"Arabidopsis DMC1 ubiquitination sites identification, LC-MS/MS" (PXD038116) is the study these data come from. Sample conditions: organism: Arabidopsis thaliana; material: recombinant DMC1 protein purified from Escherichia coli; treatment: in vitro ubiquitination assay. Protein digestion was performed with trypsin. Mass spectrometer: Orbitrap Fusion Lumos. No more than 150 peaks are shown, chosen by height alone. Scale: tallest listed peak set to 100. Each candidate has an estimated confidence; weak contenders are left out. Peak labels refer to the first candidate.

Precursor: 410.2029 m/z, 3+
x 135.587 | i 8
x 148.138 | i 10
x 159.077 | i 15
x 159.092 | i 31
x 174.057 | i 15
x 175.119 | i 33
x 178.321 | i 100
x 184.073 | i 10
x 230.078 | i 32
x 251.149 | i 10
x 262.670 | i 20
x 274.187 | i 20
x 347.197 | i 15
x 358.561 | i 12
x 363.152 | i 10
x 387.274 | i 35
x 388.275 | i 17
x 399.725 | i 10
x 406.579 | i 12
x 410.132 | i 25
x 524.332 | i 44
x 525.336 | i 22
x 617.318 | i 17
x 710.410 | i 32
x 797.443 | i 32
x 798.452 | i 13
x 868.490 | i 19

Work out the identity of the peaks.
y4: 524.332
y3: 387.274
y1: 175.119
y6: 797.443
int(ND): 230.078
y5: 710.410
imm W: 159.092
y4+i: 525.336
y2: 274.187
y4²⁺: 262.670
y7: 868.490
y3+i: 388.275
int(AS): 159.077
y5-NH3²⁺: 347.197
y6+i: 798.452
int(HL): 251.149

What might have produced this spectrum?
MNDASWHLVR (confidence 99%)